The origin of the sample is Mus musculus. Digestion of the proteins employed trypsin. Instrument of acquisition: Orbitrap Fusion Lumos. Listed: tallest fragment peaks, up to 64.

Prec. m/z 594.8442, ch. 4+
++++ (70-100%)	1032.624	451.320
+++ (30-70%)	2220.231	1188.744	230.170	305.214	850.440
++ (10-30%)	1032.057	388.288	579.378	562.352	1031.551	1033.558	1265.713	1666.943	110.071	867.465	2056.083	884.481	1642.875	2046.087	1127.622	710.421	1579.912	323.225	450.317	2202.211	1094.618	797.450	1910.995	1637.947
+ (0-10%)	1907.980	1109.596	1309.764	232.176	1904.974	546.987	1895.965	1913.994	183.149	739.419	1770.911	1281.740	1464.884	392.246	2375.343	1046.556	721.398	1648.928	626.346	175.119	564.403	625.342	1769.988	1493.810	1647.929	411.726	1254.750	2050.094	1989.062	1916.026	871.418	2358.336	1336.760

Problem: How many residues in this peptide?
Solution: Number of residues: 12.

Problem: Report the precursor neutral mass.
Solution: Multiplying (m/z − 1.00728) by 4 gives a neutral mass of 2375.348 Da.

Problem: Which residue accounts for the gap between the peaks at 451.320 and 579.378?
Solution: They sit 128.058 apart, and that matches glutamine (Q) (residue mass 128.059).

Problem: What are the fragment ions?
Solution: intact tag at 305.214, y1 at 451.320, y2-NH3 at 562.352, y2 at 579.378, y3 at 710.421, b3 at 721.398, y4 at 797.450, b4 at 850.440, y5 at 884.481, y7 at 1094.618, b5-NH3 at 1265.713, b8 at 1579.912, y9-H2O at 1637.947, b9-H2O at 1648.928, b9 at 1666.943

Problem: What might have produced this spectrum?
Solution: [TMTpro]-RMEEK[TMTpro]PLSSMQK[TMTpro]
Assignment confidence: 0.99
Also possible: n/a

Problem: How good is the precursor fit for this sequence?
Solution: Calc. m/z 594.8444, error -0.4 ppm.